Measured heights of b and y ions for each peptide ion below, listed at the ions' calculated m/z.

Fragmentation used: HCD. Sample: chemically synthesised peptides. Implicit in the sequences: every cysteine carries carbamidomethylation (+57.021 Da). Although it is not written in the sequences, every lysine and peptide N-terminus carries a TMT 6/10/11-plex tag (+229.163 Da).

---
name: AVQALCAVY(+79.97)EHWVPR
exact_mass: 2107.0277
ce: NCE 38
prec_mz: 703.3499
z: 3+
ms2:
  175.119: 19  # y1
  272.172: 60  # y2
  301.207: 12  # b1
  347.693: 10  # y5++
  371.240: 28  # y3
  400.276: 21  # b2
  528.334: 54  # b3
  533.729: 9  # y7++
  557.319: 34  # y4
  583.263: 8  # y8++
  599.371: 100  # b4
  618.782: 5  # y9++
  694.378: 30  # y5
  698.797: 4  # y10++
  712.456: 59  # b5
  776.365: 6  # b11++
  823.421: 17  # y6
  869.405: 3  # b12++
  872.486: 19  # b6
  943.523: 22  # b7
  1042.592: 6  # b8
  1066.451: 31  # y7
  1165.519: 14  # y8
  1236.556: 17  # y9
  1396.587: 8  # y10
  1414.664: 6  # b10

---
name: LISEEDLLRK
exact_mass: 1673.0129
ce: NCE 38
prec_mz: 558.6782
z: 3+
ms2:
  323.234: 2  # y3++
  343.254: 19  # b1
  376.276: 26  # y1
  379.776: 100  # y4++
  437.290: 21  # y5++
  456.338: 15  # b2
  501.811: 15  # y6++
  543.370: 9  # b3
  609.848: 11  # y8++
  649.880: 4  # b9++
  666.390: 21  # y9++
  672.413: 17  # b4
  801.456: 9  # b5
  916.482: 40  # b6
  1029.567: 6  # b7

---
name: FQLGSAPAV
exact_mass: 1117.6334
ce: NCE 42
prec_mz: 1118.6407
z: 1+
ms2:
  189.123: 3  # y2
  286.176: 10  # y3
  377.239: 100  # b1
  505.297: 96  # b2
  618.381: 23  # b3
  675.403: 37  # b4
  762.435: 19  # b5
  833.472: 2  # b6

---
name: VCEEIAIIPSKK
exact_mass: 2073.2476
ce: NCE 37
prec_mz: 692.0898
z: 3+
ms2:
  329.239: 21  # b1
  367.270: 2  # y2++
  376.276: 13  # y1
  410.786: 1  # y3++
  459.313: 100  # y4++
  489.269: 9  # b2
  515.855: 24  # y5++
  572.397: 7  # y6++
  607.915: 8  # y7++
  618.312: 12  # b3
  664.458: 6  # y8++
  728.979: 3  # y9++
  733.534: 4  # y2
  747.354: 44  # b4
  793.500: 2  # y10++
  820.566: 7  # y3
  849.997: 2  # b11++
  860.439: 25  # b5
  873.515: 6  # y11++
  917.618: 86  # y4
  931.476: 58  # b6
  1030.703: 15  # y5
  1044.560: 31  # b7
  1143.786: 5  # y6
  1157.644: 12  # b8
  1214.824: 6  # y7
  1327.908: 1  # y8

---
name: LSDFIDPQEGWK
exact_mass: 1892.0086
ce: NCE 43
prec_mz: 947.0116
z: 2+
ms2:
  343.254: 27  # b1
  376.276: 34  # y1
  430.286: 16  # b2
  545.313: 100  # b3
  562.355: 11  # y2
  619.377: 24  # y3
  692.382: 33  # b4
  748.419: 12  # y4
  805.466: 8  # b5
  876.478: 3  # y5
  920.493: 40  # b6
  973.530: 34  # y6
  1088.557: 2  # y7

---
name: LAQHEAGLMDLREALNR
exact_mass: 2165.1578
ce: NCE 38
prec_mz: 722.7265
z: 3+
ms2:
  175.119: 65  # y1
  289.162: 9  # y2
  340.208: 30  # b4++
  343.254: 42  # b1
  379.717: 4  # y6++
  402.246: 6  # y3
  404.729: 30  # b5++
  414.291: 48  # b2
  436.259: 83  # y7++
  440.248: 17  # b6++
  468.759: 28  # b7++
  473.283: 24  # y4
  525.301: 4  # b8++
  542.350: 100  # b3
  602.326: 25  # y5
  644.346: 3  # y11++
  648.334: 6  # b10++
  679.409: 18  # b4
  679.864: 10  # y12++
  744.385: 7  # y13++
  758.427: 2  # y6
  808.451: 15  # b5
  812.915: 7  # y14++
  871.511: 11  # y7
  876.944: 3  # y15++
  879.489: 6  # b6
  912.463: 7  # y16++
  936.510: 8  # b7
  986.538: 3  # y8
  996.530: 6  # b16++
  1049.594: 4  # b8
  1180.635: 3  # b9
  1287.684: 5  # y11
  1295.661: 8  # b10

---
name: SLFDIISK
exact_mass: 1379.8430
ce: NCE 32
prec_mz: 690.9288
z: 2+
ms2:
  317.202: 35  # b1
  376.276: 22  # y1
  430.286: 33  # b2
  463.308: 50  # y2
  576.392: 36  # y3
  577.355: 22  # b3
  689.476: 75  # y4
  692.382: 100  # b4
  804.503: 24  # y5
  805.466: 29  # b5
  918.550: 19  # b6
  951.571: 20  # y6
  1005.582: 5  # b7
  1064.655: 11  # y7

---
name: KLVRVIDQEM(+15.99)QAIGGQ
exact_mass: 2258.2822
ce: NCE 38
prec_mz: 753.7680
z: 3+
ms2:
  147.076: 100  # y1
  204.098: 42  # y2
  261.119: 39  # y3
  294.218: 2  # b1++
  350.760: 2  # b2++
  374.203: 13  # y4
  400.294: 3  # b3++
  445.241: 2  # y5
  478.344: 8  # b4++
  527.879: 4  # b5++
  587.428: 7  # b1
  641.934: 90  # b7++
  700.512: 1  # b2
  705.964: 13  # b8++
  770.485: 65  # b9++
  844.003: 26  # b10++
  908.032: 21  # b11++
  943.550: 12  # b12++
  1282.861: 4  # b7

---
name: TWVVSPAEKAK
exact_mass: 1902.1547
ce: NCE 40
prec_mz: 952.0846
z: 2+
ms2:
  331.218: 100  # b1
  376.276: 31  # y1
  447.313: 24  # y2
  517.297: 96  # b2
  551.355: 4  # y6++
  594.871: 4  # y7++
  616.366: 85  # b3
  693.940: 3  # y9++
  715.434: 35  # b4
  802.466: 24  # b5
  804.571: 20  # y3
  933.613: 7  # y4
  1004.650: 3  # y5
  1101.703: 32  # y6
  1188.735: 19  # y7
  1287.804: 11  # y8
  1386.872: 3  # y9

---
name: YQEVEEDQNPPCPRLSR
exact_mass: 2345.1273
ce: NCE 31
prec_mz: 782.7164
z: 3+
ms2:
  175.119: 10  # y1
  314.698: 3  # y5++
  375.235: 3  # y3
  393.234: 7  # b1
  443.240: 1  # y7++
  491.766: 46  # y8++
  521.292: 4  # b2
  548.788: 8  # y9++
  612.817: 100  # y10++
  628.389: 2  # y5
  650.335: 21  # b3
  670.330: 20  # y11++
  734.852: 19  # y12++
  749.403: 25  # b4
  799.373: 7  # y13++
  848.907: 12  # y14++
  878.446: 28  # b5
  885.472: 7  # y7
  913.429: 9  # y15++
  977.458: 15  # y16++
  982.525: 13  # y8
  986.457: 4  # b14++
  1007.488: 18  # b6
  1042.999: 3  # b15++
  1086.515: 21  # b16++
  1122.515: 69  # b7
  1224.627: 3  # y10
  1250.574: 13  # b8
  1364.617: 28  # b9